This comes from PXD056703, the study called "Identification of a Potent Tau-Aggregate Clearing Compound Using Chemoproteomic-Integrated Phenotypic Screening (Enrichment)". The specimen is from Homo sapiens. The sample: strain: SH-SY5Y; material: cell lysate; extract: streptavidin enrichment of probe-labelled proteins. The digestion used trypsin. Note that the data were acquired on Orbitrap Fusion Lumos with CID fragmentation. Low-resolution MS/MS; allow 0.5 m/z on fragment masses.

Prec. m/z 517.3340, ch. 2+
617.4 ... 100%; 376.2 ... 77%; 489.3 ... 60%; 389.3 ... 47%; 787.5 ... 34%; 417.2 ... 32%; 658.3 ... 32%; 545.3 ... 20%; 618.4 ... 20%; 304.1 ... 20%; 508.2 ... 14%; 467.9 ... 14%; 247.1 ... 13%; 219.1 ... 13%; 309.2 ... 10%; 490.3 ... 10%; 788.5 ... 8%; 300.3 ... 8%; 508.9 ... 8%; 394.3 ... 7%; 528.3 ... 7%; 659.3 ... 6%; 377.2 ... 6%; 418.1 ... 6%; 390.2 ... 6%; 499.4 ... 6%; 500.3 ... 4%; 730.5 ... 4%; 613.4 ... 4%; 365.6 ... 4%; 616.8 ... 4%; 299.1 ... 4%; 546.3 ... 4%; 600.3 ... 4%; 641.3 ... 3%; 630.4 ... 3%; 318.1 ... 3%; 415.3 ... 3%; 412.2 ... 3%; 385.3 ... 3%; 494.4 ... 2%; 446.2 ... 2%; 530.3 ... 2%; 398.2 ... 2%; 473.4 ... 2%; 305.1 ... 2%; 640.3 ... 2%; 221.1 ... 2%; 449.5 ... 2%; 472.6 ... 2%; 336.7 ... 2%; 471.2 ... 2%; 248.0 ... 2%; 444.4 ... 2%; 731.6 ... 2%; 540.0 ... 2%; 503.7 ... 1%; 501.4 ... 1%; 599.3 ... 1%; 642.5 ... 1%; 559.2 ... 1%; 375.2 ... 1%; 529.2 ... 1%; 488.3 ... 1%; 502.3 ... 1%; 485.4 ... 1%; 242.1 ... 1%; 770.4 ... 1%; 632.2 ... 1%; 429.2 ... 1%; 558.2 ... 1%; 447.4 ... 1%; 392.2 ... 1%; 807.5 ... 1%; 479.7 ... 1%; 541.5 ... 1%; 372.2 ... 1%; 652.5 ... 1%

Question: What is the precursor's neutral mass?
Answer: Using (m/z − 1.00728) × 2, the mass is 1032.653 Da.

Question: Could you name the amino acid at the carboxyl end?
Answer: K = lysine.

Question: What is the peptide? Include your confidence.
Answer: VFGIQLK(+229.16)
Confidence: firm

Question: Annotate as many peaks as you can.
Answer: 617.4 y3; 376.2 y1; 489.3 y2; 787.5 y5; 417.2 b4; 658.3 b6; 545.3 b5; 618.4 y3 isotope; 304.1 b3; 508.2 precursor-H2O++; 467.9 y6++; 247.1 b2; 219.1 a2; 490.3 y2 isotope; 788.5 y5 isotope; 394.3 y5++; 528.3 b5-NH3; 659.3 b6 isotope; 377.2 y1 isotope; 418.1 b4 isotope; 730.5 y4; 546.3 b5 isotope; 600.3 y3-NH3; 641.3 b6-NH3; 630.4 a6; 731.6 y4 isotope; 642.5 b6-NH3 isotope; 529.2 b5-NH3 isotope